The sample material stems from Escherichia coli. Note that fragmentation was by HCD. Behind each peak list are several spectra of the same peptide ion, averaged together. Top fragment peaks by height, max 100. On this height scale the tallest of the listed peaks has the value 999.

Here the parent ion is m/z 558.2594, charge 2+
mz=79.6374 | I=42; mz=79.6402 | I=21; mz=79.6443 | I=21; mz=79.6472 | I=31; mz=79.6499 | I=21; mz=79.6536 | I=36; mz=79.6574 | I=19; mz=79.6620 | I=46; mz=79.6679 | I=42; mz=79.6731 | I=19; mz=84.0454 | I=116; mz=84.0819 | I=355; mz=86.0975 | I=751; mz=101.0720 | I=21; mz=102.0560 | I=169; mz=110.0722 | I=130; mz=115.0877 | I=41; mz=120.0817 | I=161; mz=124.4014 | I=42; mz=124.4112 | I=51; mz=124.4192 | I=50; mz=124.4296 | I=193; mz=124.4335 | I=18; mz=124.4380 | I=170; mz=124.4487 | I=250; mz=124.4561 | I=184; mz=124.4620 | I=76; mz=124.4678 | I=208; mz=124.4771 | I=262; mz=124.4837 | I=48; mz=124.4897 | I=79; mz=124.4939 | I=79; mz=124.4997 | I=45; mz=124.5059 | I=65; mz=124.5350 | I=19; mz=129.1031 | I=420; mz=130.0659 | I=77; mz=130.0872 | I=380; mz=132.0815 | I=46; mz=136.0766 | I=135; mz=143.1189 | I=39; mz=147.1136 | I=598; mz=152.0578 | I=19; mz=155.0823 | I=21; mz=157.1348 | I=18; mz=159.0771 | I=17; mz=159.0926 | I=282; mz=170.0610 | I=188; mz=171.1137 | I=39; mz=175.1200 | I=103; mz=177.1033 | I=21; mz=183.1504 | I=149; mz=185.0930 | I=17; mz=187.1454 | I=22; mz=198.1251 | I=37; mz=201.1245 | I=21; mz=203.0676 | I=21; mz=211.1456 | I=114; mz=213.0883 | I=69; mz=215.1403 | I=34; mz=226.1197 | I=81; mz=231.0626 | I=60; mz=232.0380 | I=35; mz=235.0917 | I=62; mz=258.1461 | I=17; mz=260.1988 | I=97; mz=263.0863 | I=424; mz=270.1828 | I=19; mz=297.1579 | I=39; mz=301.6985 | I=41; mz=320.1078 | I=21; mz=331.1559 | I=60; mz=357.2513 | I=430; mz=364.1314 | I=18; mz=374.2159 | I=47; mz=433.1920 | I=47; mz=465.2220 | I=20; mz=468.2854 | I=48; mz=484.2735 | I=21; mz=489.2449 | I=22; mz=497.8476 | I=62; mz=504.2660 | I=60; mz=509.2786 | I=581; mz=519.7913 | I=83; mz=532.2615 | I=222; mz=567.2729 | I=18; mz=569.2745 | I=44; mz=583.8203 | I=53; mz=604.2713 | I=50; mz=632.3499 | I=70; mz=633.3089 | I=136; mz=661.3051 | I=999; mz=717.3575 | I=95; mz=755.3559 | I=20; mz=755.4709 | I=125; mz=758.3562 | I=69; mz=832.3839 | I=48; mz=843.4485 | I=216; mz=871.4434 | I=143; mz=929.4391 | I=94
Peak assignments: 175.1200 = y1, 374.2159 = y3, 489.2449 = y4, 604.2713 = y5, 717.3575 = y6, 832.3839 = y7, 929.4391 = y8, 465.2220 = y8²⁺, 84.0454 = Q-NH3 immonium, 86.0975 = L/I immonium, 101.0720 = Q immonium, 159.0926 = W immonium
Peptide call: WPDLDDAQR
Estimated confidence: strong, 90%
Mods: none | Monoisotopic mass: 1114.5043 Da | Explained intensity: 14% | Backbone bonds with an ion: 7 of 8 | Protein: Peptidase B (pepB, P37095) | Protein positions: 89-97